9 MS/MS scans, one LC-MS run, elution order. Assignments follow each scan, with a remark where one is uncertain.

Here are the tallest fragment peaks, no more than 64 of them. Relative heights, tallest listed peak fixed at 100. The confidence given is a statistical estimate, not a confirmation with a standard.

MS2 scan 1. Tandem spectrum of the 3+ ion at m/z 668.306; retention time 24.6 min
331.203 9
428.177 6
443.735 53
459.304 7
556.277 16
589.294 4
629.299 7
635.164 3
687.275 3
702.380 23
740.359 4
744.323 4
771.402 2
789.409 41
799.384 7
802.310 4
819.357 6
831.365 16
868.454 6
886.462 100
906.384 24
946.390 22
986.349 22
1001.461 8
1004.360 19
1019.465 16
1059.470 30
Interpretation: KYS(ph)EVDDSLPSGGEKPSK [90%]
Residues the ladder does not order: K1-V5, D6-S8, G12-K18
Marked peaks: 886.462 [y(9)], 443.735 [y(9)++], 789.409 [y(8)], 906.384 [b(8)-H3PO4], 702.380 [y(7)], 986.349 [b(8)-H2O], 1004.360 [b(8)], 556.277 [internal PSGGEK], 1019.465 [b(9)-H3PO4], 428.177 [internal PSGGE], 868.454 [y(9)-H2O], 819.357 [b(7)-H3PO4], 589.294 [b(5)-H3PO4], 687.275 [b(5)], 771.402 [y(8)-H2O]

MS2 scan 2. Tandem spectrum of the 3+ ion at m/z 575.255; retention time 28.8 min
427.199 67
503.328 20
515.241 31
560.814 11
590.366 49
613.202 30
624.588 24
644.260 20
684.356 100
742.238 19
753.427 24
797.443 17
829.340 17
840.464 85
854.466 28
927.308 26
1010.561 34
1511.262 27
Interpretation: RSS(ph)SDEQGLSYSSLK [35%]; RS(ph)SSDEQGLSYSSLK [30%]; RSSS(ph)DEQGLSYSSLK [25%]
Localization is not certain.
Marked peaks for the leading candidate: 684.356 [y(6)], 515.241 [b(10)-H3PO4++], 613.202 [b(5)], 854.466 [y(8)], 927.308 [b(8)], 644.260 [b(6)-H3PO4], 742.238 [b(6)], 797.443 [y(7)], 829.340 [b(8)-H3PO4]

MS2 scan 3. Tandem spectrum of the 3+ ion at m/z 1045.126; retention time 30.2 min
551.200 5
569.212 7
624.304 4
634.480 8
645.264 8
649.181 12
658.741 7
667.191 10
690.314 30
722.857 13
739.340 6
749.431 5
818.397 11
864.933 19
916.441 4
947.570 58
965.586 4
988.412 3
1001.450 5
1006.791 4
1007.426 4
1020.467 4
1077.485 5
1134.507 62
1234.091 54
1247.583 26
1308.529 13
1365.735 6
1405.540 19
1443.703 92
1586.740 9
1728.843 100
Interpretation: SHMS(ph)GSPGPGGSNTAPSTPVIGGSDKPGMEEK [40%]; SHMSGS(ph)PGPGGSNTAPSTPVIGGSDKPGMEEK [35%]; S(ph)HMSGSPGPGGSNTAPSTPVIGGSDKPGMEEK [15%]
Localization is not certain.
Marked peaks for the leading candidate: 1728.843 [y(17)], 1443.703 [y(14)], 1134.507 [y(11)], 1234.091 [y(26)++], 690.314 [y(6)], 1247.583 [y(12)], 1405.540 [b(15)], 864.933 [y(17)++], 649.181 [b(6)-H2O], 818.397 [y(7)], 667.191 [b(6)], 569.212 [b(6)-H3PO4], 658.741 [b(14)-H2O++], 551.200 [b(12)-H2O++], 1077.485 [y(10)], 624.304 [y(12)++], 1020.467 [y(9)]

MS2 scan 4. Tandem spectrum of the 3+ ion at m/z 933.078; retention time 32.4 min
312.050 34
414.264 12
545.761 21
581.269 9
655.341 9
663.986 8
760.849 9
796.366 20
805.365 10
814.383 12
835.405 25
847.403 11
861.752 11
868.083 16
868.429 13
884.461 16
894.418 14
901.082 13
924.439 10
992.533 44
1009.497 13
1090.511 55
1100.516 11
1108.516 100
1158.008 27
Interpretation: EKKPGDGEVS(ph)PSTEDAPFQHS(ph)PLGK [40%]; EKKPGDGEVSPS(ph)TEDAPFQHS(ph)PLGK [10%]; EKKPGDGEVSPST(ph)EDAPFQHS(ph)PLGK [5%]
Localization is not certain.
Marked peaks for the leading candidate: 1090.511 [y(9)], 992.533 [y(9)-H3PO4], 545.761 [y(9)++], 1009.497 [b(10)-H3PO4], 805.365 [b(16)-H3PO4++], 581.269 [y(5)], 655.341 [b(6)]

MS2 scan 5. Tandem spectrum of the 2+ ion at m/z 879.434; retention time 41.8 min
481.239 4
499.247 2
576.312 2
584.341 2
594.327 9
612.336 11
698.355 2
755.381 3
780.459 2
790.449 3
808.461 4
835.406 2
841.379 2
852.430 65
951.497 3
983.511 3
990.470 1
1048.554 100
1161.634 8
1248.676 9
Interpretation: IS(ph)QTSLPVPGPGSGPQR [60%]; ISQT(ph)SLPVPGPGSGPQR [20%]; ISQTS(ph)LPVPGPGSGPQR [10%]
Localization is not certain.
Marked peaks for the leading candidate: 1048.554 [y(11)], 852.430 [y(9)], 612.336 [b(6)-H3PO4], 1248.676 [y(13)], 1161.634 [y(12)], 808.461 [b(8)-H3PO4], 755.381 [y(8)], 951.497 [y(10)], 835.406 [y(9)-NH3], 698.355 [y(7)], 499.247 [b(5)-H3PO4]

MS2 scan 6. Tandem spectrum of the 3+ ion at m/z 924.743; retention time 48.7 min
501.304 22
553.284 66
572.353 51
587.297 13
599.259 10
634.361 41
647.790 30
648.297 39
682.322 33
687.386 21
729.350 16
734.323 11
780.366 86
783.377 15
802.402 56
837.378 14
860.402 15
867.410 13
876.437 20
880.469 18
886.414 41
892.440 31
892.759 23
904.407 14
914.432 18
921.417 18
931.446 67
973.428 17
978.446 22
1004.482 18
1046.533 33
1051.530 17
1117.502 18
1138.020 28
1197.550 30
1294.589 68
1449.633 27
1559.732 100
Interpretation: TSVLGGGEDGIEPVS(ph)PPEGMTEPGHSR [90%]
Residues the ladder does not order: T1-S15, P17-G19, P23-R27
Marked peaks: 1559.732 [y(15)-H3PO4], 780.366 [y(15)-H3PO4++], 1294.589 [y(12)], 553.284 [y(5)], 648.297 [y(12)++ isotope], 682.322 [y(6)], 647.790 [y(12)++], 1197.550 [y(11)], 914.432 [y(8)], 783.377 [y(7)], 599.259 [y(11)++]

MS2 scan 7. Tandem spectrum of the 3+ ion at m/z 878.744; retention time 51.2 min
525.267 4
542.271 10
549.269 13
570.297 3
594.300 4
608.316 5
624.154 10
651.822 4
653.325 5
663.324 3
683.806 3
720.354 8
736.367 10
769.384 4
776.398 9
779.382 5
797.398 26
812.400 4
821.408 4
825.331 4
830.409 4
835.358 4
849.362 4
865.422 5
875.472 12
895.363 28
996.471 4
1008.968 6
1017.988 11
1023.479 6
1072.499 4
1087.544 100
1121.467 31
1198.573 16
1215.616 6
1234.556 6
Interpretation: RQSST(ph)PSAPELGQQPDVNISEWK [45%]; RQSS(ph)TPSAPELGQQPDVNISEWK [15%]; RQS(ph)STPSAPELGQQPDVNISEWK [15%]; RQSSTPS(ph)APELGQQPDVNISEWK [10%]
Localization is not certain.
Marked peaks for the leading candidate: 1087.544 [y(9)], 1121.467 [b(10)], 895.363 [b(8)], 797.398 [b(8)-H3PO4], 1198.573 [y(10)-NH3], 549.269 [y(4)], 875.472 [y(7)], 542.271 [b(5)-H3PO4], 776.398 [y(6)], 1215.616 [y(10)], 1023.479 [b(10)-H3PO4], 1234.556 [b(11)], 608.316 [y(10)++], 653.325 [internal PELGQQ], 525.267 [internal PELGQ], 663.324 [y(11)-H2O++]

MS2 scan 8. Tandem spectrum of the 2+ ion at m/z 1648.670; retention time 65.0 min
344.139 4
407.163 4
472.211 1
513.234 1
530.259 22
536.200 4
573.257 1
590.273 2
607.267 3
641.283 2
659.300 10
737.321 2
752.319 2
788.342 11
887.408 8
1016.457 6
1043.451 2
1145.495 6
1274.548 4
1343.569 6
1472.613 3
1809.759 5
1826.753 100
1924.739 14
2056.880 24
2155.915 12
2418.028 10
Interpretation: YQDEVFGGFVTEPQEES(ph)EEEVEEPEER [99%]
Residues the ladder does not order: Y1-E4, V5-F9, V10-E12, P13-S17, P24-R27
Marked peaks: 1826.753 [y(15)-H3PO4], 530.259 [y(4)], 1924.739 [y(15)], 2155.915 [y(18)-H3PO4], 788.342 [y(6)], 659.300 [y(5)], 887.408 [y(7)], 1145.495 [y(9)], 1016.457 [y(8)], 1343.569 [y(11)-H3PO4], 536.200 [b(4)], 1274.548 [y(10)], 1472.613 [y(12)-H3PO4], 1043.451 [b(9)], 513.234 [y(4)-NH3]

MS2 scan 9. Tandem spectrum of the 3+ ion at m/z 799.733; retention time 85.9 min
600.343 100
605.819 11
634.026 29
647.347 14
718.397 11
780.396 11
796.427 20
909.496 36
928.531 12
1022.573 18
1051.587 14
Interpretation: LLGPSAAADILQLS(ph)S(ph)SLPLQSR [25%]; LLGPSAAADILQLS(ph)SS(ph)LPLQSR [20%]; LLGPSAAADILQLSS(ph)S(ph)LPLQSR [10%]
Localization is not certain.
Marked peaks for the leading candidate: 600.343 [y(5)], 909.496 [b(10)], 796.427 [b(9)], 1022.573 [b(11)]

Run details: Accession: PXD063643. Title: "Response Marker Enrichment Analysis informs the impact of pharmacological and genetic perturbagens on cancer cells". The sample was prepared from Homo sapiens. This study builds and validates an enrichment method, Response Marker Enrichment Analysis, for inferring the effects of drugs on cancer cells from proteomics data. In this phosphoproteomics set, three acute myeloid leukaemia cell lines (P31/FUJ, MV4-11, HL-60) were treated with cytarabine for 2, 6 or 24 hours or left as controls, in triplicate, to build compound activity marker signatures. Sample details: strain: MV4-11; material: acute myeloid leukaemia cell line cells; health: acute myeloid leukaemia; treatment: cytarabine; dose: 2 µM; time: 24 h; extract: phosphopeptide enrichment (TiO2). Cleaved with trypsin. Analysis was carried out on Q Exactive.